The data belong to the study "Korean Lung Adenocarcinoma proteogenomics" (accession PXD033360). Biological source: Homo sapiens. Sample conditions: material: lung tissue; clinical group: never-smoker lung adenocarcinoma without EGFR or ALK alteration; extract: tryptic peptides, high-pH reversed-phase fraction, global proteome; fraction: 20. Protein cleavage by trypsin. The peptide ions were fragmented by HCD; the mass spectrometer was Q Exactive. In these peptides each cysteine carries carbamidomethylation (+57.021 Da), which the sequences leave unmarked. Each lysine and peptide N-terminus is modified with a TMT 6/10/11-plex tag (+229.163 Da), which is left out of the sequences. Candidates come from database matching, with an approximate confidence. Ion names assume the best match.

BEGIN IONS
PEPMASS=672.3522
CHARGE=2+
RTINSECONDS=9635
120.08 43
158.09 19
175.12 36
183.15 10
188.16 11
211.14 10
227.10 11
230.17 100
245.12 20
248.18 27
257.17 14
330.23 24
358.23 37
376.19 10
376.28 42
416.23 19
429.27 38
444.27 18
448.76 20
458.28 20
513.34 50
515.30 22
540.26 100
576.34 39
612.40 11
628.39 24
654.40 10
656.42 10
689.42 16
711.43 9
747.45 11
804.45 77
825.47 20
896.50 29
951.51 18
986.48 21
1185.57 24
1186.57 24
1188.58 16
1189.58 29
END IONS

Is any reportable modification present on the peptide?
None.

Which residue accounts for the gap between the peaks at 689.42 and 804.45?
Measured gap 115.03 versus residue mass 115.03: a match to aspartate (D).

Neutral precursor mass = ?
The m/z less the proton mass (1.00728), all multiplied by 2, is 1342.690 Da.

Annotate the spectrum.
imm F 120.08, y1-17 158.09, y1 175.12, tag ion 230.17, y2-17 245.12, a1 330.23, b1 358.23, FID internal 376.19, b2 429.27, y4 540.26, b3 576.34, b4 689.42, b5 804.45, b6 951.51, y8 986.48

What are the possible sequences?
QAFIDFMSR - 99%

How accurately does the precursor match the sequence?
The expected m/z is 672.3526, making the error -0.6 ppm.

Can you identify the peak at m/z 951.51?
The ion at m/z 951.51 is b6, corresponding to the first 6 residues (QAFIDF), charge 1+.

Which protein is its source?
Alpha-actinin-1 (ACTN1, P12814), residues 810 to 818 (shared; other genes: 1).